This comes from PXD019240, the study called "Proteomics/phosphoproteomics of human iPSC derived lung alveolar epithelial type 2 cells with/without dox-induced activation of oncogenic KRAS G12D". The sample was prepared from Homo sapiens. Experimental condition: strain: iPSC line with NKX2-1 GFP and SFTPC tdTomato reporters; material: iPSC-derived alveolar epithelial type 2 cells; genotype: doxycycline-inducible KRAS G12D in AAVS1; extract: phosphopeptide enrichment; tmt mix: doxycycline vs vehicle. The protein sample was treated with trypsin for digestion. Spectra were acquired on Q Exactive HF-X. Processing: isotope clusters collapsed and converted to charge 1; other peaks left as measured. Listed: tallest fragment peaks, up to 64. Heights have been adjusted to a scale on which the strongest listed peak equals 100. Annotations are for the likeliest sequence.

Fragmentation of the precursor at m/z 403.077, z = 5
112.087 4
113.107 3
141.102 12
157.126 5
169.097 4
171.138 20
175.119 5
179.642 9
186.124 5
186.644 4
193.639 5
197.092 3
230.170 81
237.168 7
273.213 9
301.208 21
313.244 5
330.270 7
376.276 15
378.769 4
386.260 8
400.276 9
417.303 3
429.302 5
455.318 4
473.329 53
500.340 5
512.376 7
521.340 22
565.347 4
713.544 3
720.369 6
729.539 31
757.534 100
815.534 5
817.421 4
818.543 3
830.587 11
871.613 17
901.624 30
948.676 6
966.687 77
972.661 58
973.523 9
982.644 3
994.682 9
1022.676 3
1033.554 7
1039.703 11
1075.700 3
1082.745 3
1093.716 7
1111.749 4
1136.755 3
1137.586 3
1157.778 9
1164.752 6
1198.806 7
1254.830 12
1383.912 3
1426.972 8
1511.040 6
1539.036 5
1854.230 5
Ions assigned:
ion	m/z
y1 +K(tmt)	376.28
y2 +P	473.33
y2++	237.17
y3 +K(tmt)	830.59
b9	1539.04
b10++ +P	818.54
y2-H2O	455.32
b8-NH3	1164.75
a9	1511.04
cleaved tag	230.17
Likeliest peptide: AVK(tmt)APGAK(tmt)K(tmt)PK(tmt)
ID confidence: weak